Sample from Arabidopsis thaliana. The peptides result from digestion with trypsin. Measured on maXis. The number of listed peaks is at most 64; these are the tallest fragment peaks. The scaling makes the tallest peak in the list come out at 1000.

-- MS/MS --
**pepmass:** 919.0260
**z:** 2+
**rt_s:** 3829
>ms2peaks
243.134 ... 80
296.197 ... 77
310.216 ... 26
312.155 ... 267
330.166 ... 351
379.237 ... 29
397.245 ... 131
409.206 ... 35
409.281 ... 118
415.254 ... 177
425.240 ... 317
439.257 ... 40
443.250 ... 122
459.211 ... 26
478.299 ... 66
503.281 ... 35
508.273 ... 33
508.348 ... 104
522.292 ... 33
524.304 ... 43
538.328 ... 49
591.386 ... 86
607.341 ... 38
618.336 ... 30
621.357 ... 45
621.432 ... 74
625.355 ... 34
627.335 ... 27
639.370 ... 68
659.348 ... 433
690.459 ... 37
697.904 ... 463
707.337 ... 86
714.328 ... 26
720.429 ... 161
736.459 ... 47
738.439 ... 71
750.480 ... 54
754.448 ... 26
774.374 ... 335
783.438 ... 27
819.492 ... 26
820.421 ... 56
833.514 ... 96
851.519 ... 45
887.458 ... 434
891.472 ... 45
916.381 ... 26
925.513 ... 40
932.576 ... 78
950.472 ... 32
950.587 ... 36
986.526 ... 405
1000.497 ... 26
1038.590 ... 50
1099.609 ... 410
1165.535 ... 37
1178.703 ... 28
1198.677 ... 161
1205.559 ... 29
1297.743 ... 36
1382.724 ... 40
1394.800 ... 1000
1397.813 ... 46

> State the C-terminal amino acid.
R, arginine.

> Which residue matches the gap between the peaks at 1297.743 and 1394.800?
The residue matching the gap of 97.057 is proline (P), residue mass 97.053.

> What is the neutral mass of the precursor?
1836.037 Da; that is (m/z − 1.00728) times 2.

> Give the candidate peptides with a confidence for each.
LESIPVVLVIDPTTGQR
Confidence: firm
Also possible: none

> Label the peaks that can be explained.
{"243.13": "b2", "296.20": "internal-PVV", "312.16": "b3-H2O", "330.17": "b3", "397.25": "internal-SIPV", "409.28": "internal-IPVV", "415.25": "a4", "425.24": "b4-H2O", "443.25": "b4", "508.35": "internal-PVVLV", "522.29": "b5-H2O", "621.36": "b6-H2O", "621.43": "internal-PVVLVI", "639.37": "b6", "659.35": "y6", "697.90": "y13++", "720.43": "b7-H2O", "738.44": "b7", "754.45": "y14++", "774.37": "y7", "833.51": "b8-H2O", "851.52": "b8", "887.46": "y8", "932.58": "b9-H2O", "950.59": "b9", "986.53": "y9", "1099.61": "y10", "1178.70": "b11", "1198.68": "y11", "1297.74": "y12", "1394.80": "y13"}

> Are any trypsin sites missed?
There are none.

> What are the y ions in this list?
y6, y7, y8, y9, y10, y11, y12, y13 and y14.

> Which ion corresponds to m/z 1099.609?
m/z 1099.609 = y10; the last 10 residues (LVIDPTTGQR), charge 1+.

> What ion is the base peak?
The peak at m/z 1394.800 is assigned to y13, which represents the last 13 residues (PVVLVIDPTTGQR), charge 1+.